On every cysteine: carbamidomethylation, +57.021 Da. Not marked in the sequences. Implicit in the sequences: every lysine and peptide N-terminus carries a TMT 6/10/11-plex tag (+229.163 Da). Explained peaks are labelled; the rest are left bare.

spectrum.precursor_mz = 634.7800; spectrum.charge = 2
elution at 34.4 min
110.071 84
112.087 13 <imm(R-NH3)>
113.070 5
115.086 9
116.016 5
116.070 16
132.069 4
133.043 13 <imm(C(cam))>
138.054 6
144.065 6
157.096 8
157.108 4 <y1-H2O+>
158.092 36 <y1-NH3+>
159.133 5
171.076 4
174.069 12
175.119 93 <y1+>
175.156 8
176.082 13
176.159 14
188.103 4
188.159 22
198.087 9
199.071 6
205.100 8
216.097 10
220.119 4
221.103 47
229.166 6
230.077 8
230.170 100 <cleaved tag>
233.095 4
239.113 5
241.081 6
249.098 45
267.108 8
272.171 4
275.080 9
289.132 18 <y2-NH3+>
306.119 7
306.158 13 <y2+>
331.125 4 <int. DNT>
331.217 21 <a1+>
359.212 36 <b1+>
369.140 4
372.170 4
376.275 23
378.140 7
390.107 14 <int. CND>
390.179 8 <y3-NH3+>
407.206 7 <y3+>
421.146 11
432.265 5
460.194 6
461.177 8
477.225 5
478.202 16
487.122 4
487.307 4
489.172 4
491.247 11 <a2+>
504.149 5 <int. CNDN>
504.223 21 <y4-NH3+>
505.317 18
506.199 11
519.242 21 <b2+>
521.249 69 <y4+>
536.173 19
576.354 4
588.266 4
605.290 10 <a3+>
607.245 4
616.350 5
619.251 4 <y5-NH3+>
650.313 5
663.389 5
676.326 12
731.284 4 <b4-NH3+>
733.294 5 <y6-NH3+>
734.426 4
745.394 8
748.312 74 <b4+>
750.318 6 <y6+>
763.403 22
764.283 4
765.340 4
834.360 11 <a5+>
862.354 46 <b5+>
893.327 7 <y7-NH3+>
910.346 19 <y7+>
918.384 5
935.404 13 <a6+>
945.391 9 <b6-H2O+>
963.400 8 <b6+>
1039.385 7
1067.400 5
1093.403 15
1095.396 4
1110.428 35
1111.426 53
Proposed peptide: ECNDNTMR
Assignment confidence: 99%
Mods: only the fixed ones
Elemental formula: C45[13C]4H82N15[15N]O19S2
Intensity explained: 48%
Backbone bonds with an ion: 6 of 7
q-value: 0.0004
Protein: Anoctamin-10 (ANO10, Q9NW15)
Stretches of unproven order: N3-D4

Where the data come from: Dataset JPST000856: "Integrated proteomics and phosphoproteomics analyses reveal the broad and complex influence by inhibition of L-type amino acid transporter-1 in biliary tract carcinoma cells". Source species: Homo sapiens. Enzyme: trypsin. The experiment used Q Exactive as its mass spectrometer.